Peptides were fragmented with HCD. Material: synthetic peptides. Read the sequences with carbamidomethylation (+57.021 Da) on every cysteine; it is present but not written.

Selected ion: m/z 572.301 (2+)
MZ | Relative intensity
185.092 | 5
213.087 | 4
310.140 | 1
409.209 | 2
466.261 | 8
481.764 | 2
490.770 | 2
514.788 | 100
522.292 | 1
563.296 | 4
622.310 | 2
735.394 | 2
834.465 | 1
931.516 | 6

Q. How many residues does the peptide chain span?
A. A total of 9 residues.

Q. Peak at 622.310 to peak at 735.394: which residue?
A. The gap amounts to 113.084; the matching residue is leucine or isoleucine (L/I) at residue mass 113.084.

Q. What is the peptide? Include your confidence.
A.
* DPPVLFRHY | 0.99

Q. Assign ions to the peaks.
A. 185.092 a2, 213.087 b2, 310.140 b3, 409.209 b4, 466.261 y7²⁺, 481.764 b8²⁺, 514.788 y8²⁺, 522.292 b5, 563.296 precursor-H2O²⁺, 622.310 y4, 735.394 y5, 834.465 y6, 931.516 y7

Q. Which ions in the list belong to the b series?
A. b2, b3, b4, b5 and b8.

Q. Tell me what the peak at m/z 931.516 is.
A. The ion y7 gives the peak at m/z 931.516; it corresponds to the last 7 residues (PVLFRHY), charge 1+.

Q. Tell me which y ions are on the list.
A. y4, y5, y6, y7 and y8.